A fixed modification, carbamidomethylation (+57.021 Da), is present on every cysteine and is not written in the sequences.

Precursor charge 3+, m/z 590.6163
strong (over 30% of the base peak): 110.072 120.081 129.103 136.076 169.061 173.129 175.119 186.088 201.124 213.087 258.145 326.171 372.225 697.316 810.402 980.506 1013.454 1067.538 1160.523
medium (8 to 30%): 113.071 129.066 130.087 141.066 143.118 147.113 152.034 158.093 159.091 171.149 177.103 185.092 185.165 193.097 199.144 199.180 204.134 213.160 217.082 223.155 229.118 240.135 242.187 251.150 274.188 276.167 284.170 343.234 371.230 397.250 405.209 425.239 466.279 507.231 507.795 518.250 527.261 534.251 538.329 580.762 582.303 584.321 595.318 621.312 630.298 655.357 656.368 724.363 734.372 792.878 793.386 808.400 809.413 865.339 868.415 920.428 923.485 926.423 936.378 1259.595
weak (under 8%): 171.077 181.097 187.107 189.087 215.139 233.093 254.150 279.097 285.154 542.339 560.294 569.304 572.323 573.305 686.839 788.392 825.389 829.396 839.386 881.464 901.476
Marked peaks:
175.12	y1
466.28	y3
595.32	y4
724.36	y5
839.39	y6
926.42	y7
1013.45	y8
507.23	y8++
1160.52	y9
580.76	y9++
1259.60	y10
630.30	y10++
686.84	y11++
792.88	y13++
186.09	b2
169.06	b2-NH3
158.09	a2
326.17	internal-PDL
425.24	internal-PDLV
120.08	F immonium
136.08	Y immonium
793.39	y13++ 13C
Top hit: GQPDLVFSSDEEYKR
Reliability: 0.99
Formula: C77H116N20O28
Calculated monoisotopic mass: 1768.8268 Da
Mass error: +0.2 ppm
Share of listed intensity explained: 31%
Bonds covered: 11 of 14
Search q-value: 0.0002
Observed mass: 1768.827 Da
Order not shown by the fragments: G1-Q2, P3-D4, Y13-K14

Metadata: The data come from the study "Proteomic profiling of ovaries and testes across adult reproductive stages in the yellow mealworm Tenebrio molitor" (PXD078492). Taxonomy: Tenebrio molitor. Sample details: material: ovary; time: 1 days post-eclosion. The enzyme used for digestion was trypsin. Fragmentation was carried out by HCD, with Q Exactive HF as the instrument.